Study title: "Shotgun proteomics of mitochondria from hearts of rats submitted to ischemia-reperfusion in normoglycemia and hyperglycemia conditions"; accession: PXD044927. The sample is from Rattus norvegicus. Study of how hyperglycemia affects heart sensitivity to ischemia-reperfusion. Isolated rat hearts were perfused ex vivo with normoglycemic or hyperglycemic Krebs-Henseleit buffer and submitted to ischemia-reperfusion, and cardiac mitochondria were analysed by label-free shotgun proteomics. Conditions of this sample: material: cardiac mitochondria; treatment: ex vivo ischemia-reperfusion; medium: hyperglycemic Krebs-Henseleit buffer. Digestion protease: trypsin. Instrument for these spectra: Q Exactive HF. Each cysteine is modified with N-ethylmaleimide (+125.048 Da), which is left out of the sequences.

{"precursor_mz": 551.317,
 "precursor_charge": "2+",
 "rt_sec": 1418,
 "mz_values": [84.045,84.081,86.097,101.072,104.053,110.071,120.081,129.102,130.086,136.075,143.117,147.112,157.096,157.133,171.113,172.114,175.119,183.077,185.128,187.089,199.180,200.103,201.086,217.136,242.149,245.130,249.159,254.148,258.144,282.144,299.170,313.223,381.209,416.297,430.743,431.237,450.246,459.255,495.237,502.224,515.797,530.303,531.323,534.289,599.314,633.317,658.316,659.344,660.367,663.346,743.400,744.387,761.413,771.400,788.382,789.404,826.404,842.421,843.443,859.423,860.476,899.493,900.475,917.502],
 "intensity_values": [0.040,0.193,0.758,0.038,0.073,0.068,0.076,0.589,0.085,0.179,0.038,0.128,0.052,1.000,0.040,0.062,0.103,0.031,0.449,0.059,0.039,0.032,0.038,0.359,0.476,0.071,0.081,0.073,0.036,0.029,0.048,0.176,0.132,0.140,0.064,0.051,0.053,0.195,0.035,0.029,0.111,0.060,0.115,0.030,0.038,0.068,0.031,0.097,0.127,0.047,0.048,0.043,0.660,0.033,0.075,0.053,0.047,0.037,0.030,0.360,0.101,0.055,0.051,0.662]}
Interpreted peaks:
immonium E-H2O	84.045
immonium K-NH3	84.081
immonium L/I	86.097
y1-H2O	129.102
y1-NH3	130.086
LG-CO internal	143.117
y1	147.112
GV internal	157.096
a2	157.133
LG internal	171.113
b2	185.128
b3	242.149
GVT internal	258.144
y6^2+	381.209
y3	416.297
y7^2+	430.743
y8-H2O^2+	450.246
y8^2+	459.255
TEDR internal	502.224
y9^2+	515.797
y4	531.323
y5	660.367
y6-H2O	743.400
y6-NH3	744.387
y6	761.413
y7	860.476
y8-H2O	899.493
y8-NH3	900.475
y8	917.502
Top candidate: ALGVTEDRLK (confidence 99%)
Modifications: none; Calculated mass: 1100.6190 Da; Bond coverage: 8 of 9; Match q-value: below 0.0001; Organism: Rattus norvegicus
Probably mixed in: MIAEEVQQR/2 at m/z 552.28, with y1 175.119, b2 245.130, y3 431.237, y4 530.303, y5 659.344, y6 788.382, y7 859.423